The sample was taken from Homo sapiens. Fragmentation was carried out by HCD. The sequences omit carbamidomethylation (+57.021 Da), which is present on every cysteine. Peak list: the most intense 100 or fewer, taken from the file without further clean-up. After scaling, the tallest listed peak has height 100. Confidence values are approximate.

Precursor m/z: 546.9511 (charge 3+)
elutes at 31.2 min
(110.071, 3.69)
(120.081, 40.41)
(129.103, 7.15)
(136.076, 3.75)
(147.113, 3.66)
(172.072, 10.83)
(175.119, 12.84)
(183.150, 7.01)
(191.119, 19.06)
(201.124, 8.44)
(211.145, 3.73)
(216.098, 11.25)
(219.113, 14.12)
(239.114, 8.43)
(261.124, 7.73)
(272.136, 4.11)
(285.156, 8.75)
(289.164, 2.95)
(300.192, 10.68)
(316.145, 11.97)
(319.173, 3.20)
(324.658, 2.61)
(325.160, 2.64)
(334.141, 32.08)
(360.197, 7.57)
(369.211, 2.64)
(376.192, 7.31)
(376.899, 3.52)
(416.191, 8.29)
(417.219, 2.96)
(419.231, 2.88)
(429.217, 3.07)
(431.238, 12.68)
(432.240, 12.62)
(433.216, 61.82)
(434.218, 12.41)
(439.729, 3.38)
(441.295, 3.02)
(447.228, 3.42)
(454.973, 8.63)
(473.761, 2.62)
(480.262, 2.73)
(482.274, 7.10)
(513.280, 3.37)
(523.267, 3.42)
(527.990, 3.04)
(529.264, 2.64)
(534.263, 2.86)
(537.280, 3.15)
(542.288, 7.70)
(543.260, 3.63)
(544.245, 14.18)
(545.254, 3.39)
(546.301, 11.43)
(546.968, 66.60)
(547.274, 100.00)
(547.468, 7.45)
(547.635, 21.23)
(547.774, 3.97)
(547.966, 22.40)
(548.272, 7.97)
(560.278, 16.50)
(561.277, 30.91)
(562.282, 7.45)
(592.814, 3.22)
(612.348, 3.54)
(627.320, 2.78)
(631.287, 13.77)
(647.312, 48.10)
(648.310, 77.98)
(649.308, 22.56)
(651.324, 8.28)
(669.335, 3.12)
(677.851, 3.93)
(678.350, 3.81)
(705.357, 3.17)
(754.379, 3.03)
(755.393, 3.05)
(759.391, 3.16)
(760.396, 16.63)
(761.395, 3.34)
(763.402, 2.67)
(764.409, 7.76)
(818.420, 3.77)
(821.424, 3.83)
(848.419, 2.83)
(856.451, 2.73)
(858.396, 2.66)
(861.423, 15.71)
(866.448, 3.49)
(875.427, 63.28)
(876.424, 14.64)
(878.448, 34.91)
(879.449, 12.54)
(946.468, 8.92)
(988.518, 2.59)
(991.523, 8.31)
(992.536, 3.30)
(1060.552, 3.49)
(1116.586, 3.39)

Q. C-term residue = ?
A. It is asparagine (N).

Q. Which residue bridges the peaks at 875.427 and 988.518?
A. The step is 113.091; leucine or isoleucine (L/I) has residue mass 113.084 and matches it.

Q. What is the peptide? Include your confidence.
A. NGLTHQLGGLSQGSRN
Chance of being right: 99%

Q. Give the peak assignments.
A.
- 648.310: y6
- 875.427: y9
- 433.216: y4
- 878.448: b9
- 561.277: y5
- 649.308: y6+i
- 861.423: b9-17
- 876.424: y9+i
- 544.245: y5-17
- 631.287: y6-17
- 879.449: b9+i
- 434.218: y4+i
- 316.145: y6-17(2+)
- 216.098: SQ internal
- 172.072: b2
- 285.156: b3
- 201.124: LS internal
- 239.114: TH internal
- 991.523: b10
- 416.191: y4-17
- 651.324: b6
- 764.409: b7
- 562.282: y5+i
- 376.192: y3
- 272.136: y2-17
- 677.851: y13(2+)
- 821.424: b8
- 678.350: y13(2+)+i
- 818.420: y8
- 110.071: imm. H
- 543.260: y5-18
- 1060.552: b11-18
- 523.267: b5
- 1116.586: y11
- 439.729: b9(2+)
- 992.536: b10+i
- 669.335: y13-17(2+)
- 429.217: y9-18(2+)
- 754.379: y15-17(2+)
- 289.164: y2
- 627.320: y12(2+)
- 858.396: y9-17
- 324.658: y6(2+)
- 988.518: y10